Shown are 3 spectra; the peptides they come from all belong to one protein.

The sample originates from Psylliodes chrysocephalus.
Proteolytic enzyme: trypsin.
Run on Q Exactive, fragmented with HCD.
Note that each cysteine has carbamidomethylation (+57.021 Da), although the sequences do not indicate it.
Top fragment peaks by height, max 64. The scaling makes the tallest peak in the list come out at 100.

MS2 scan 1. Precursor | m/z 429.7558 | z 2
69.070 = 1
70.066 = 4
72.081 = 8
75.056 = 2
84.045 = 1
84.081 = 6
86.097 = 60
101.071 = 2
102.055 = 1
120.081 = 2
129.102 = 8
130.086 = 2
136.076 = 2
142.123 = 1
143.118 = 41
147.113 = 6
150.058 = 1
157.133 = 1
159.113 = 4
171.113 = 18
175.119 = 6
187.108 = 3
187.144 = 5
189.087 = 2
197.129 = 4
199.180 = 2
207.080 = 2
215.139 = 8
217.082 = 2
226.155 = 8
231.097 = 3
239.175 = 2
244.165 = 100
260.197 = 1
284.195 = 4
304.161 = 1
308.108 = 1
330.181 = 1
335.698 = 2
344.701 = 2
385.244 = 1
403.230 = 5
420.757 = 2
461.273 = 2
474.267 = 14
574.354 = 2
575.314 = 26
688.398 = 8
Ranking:
1. GIITAVER [high]
What each peak is: [(86.097, "immonium L/I"), (143.118, "a2"), (575.314, "y5"), (171.113, "b2"), (474.267, "y4"), (215.139, "int. IT"), (688.398, "y6"), (72.081, "immonium V"), (175.119, "y1"), (403.230, "y3"), (187.144, "int. IT-CO"), (197.129, "int. IT-H2O"), (284.195, "b3"), (344.701, "y6^2"), (335.698, "y6-H2O^2"), (385.244, "b4"), (304.161, "y2"), (102.055, "immonium E"), (84.045, "immonium E-H2O")]

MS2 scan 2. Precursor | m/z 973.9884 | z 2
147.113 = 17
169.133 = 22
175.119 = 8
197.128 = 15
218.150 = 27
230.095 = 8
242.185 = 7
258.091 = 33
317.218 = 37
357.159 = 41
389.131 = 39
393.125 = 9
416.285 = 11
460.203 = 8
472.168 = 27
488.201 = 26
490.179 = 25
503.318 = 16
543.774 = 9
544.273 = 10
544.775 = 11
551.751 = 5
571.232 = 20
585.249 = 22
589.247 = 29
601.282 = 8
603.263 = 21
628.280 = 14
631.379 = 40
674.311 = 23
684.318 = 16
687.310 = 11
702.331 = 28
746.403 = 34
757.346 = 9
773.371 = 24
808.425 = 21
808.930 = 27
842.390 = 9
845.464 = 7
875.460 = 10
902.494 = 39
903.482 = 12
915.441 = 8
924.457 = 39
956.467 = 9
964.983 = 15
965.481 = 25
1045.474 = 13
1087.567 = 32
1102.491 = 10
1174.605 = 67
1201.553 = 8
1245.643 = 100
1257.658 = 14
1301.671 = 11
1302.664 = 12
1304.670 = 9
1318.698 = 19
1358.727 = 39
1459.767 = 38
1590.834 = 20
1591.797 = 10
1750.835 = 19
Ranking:
1. VPCMTIASNAGVDGASVVAK [high]
What each peak is: [(1245.643, "y14"), (1174.605, "y13"), (357.159, "b3"), (631.379, "y7"), (902.494, "y10"), (389.131, "int. PCM"), (924.457, "y19^2"), (1358.727, "y15"), (1459.767, "y16"), (317.218, "y3"), (746.403, "y8"), (258.091, "int. PC"), (1087.567, "y12"), (589.247, "b5"), (702.331, "b6"), (218.150, "y2"), (488.201, "b4"), (490.179, "int. PCMT"), (965.481, "prec-NH3^2"), (773.371, "b7"), (169.133, "a2"), (603.263, "int. PCMTI"), (571.232, "b5-H2O"), (1590.834, "y17"), (1750.835, "y18"), (147.113, "y1"), (684.318, "b6-H2O"), (503.318, "y5"), (964.983, "prec-H2O^2"), (197.128, "b2"), (1045.474, "b10"), (416.285, "y4"), (1102.491, "b11"), (842.390, "b8-H2O"), (393.125, "int. CMT"), (915.441, "y19-H2O^2"), (1201.553, "b12"), (460.203, "a4"), (230.095, "int. PC-CO"), (845.464, "y9")]

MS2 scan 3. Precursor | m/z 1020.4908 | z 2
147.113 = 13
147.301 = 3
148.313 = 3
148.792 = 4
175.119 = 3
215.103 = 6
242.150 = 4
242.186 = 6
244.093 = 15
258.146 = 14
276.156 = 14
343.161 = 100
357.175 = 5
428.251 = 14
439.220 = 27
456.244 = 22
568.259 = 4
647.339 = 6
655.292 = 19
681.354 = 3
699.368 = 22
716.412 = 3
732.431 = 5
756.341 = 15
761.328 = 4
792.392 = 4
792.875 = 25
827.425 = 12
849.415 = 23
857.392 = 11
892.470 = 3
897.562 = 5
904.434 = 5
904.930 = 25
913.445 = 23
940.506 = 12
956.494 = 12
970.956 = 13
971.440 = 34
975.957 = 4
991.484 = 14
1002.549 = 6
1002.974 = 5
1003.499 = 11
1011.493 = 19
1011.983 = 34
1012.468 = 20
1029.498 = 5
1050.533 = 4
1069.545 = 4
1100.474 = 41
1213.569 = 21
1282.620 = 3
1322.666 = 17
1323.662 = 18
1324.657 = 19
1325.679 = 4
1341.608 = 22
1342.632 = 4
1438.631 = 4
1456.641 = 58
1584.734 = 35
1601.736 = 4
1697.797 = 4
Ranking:
1. VDQIKDQIENTTSEYEK [high]
What each peak is: [(343.161, "b3"), (1456.641, "y12"), (1100.474, "y9"), (1584.734, "y13"), (1011.983, "prec-NH3^2"), (971.440, "y8"), (439.220, "y3"), (792.875, "y13^2"), (904.930, "y15-NH3^2"), (849.415, "y14^2"), (913.445, "y15^2"), (699.368, "b6"), (1341.608, "y11"), (456.244, "b4"), (1213.569, "y10"), (1011.493, "prec-H2O^2"), (655.292, "y5"), (756.341, "y6"), (244.093, "int. DQ"), (428.251, "a4"), (258.146, "y2-H2O"), (276.156, "y2"), (147.113, "y1"), (970.956, "y16^2"), (940.506, "b8"), (827.425, "b7"), (857.392, "y7"), (215.103, "b2"), (242.186, "int. IK"), (904.434, "y15-H2O^2"), (357.175, "int. DQI"), (1069.545, "b9"), (242.150, "int. QI"), (792.392, "b14-H2O^2"), (1438.631, "y12-H2O"), (568.259, "y4"), (681.354, "b6-H2O")]

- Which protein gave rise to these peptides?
  Heat shock protein 60 (PSYICH_LOCUS5793, A0A9P0CME0).

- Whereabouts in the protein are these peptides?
  GIITAVER (143-150), VDQIKDQIENTTSEYEK (371-387), VPCMTIASNAGVDGASVVAK (474-493).

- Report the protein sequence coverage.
  8% of the protein: 45 of 573 residues.